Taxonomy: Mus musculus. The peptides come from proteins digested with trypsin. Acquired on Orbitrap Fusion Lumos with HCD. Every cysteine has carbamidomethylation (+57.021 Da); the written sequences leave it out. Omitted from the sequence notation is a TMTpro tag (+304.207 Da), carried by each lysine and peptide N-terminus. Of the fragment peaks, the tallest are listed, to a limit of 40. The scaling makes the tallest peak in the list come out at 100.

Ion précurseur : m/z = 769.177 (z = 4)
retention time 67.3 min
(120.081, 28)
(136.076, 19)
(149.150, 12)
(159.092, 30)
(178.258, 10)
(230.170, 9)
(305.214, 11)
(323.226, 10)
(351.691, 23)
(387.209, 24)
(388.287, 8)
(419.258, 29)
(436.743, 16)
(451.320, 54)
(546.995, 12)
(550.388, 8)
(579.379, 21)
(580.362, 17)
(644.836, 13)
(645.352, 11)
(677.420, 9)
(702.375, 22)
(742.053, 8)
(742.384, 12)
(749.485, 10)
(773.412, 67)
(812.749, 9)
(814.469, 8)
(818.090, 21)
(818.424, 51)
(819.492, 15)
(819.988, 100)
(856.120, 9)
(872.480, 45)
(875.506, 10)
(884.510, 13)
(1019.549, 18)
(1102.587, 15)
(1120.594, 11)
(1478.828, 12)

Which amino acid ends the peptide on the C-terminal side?
The residue is lysine (K).

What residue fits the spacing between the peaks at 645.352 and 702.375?
A residue mass of 57.021, that of glycine (G), matches the observed gap of 57.023.

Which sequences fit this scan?
1. NPEGAVFTWEPSTGKDAVQK (0.99)

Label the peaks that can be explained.
y10++	819.988
b5	773.412
y1	451.320
b6	872.480
immonium W	159.092
b1	419.258
immonium F	120.081
b4	702.375
y2	579.379
b7	1019.549
b8-H2O	1102.587
y11++	884.510
y10+++	546.995
b3	645.352
tag ion	305.214
b8	1120.594
y11-H2O++	875.506
y4	749.485
y7++	677.420

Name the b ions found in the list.
b1, b3, b4, b5, b6, b7 and b8.

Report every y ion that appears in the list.
y1, y2, y4, y7, y10 and y11.